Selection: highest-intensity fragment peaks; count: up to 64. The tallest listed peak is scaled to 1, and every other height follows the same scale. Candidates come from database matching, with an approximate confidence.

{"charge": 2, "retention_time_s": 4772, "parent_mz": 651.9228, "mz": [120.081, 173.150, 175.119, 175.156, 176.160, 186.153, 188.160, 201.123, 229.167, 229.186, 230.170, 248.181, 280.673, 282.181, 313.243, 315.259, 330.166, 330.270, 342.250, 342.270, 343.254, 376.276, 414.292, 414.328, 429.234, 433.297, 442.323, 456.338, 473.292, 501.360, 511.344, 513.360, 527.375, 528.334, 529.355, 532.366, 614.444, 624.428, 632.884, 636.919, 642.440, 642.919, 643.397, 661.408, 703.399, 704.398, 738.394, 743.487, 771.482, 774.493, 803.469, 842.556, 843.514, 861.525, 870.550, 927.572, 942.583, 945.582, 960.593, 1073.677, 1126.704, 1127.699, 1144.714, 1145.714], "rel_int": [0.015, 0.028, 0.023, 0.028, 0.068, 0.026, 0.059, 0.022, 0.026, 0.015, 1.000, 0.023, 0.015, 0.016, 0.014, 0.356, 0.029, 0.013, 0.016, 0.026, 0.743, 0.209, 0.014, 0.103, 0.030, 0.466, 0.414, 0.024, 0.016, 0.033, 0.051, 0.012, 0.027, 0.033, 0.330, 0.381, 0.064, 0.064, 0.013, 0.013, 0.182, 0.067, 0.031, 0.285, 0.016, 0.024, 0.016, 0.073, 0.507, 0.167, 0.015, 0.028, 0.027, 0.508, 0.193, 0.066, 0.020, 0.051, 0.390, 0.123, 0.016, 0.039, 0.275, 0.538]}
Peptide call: (tmt)-LVSLEVGK(tmt) [0.99]
Elemental formula: C54[13C]8H109N11[15N]2O16 | Calculated mass: 1301.8324 Da | Precursor error: -1.1 ppm | Intensity explained: 80% | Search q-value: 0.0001 | Organism: Drosophila melanogaster | Measured neutral mass: 1301.831 Da
Ion assignments:
ion	m/z
intact tag	230.170
b1	343.254
y6	861.525
b5	771.482
y2	433.297
b2	442.323
y7	960.593
y3	532.366
a1	315.259
b3	529.355
y4	661.408
y1	376.276
b6	870.550
b4	642.440
y5	774.493
a2	414.328
a5	743.487
prec-18(2+)	642.919
b7	927.572
b4-18	624.428
a4	614.444
b3-18	511.344
a3	501.360
y4-18	643.397
int(VSLE)	429.234
int(SLE)	330.166
a6	842.556
y6-18	843.514
int(SL)	201.123
y7-18	942.583

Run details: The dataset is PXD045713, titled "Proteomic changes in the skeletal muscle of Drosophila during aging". The analysed material came from Drosophila melanogaster. Conditions of this sample: run type: fraction series; strain: w1118; material: thorax (skeletal muscle), male; mixed conditions: age 1 week and 8 weeks; fraction: 6. The enzyme used for digestion was trypsin. Acquisition: HCD on Orbitrap Fusion.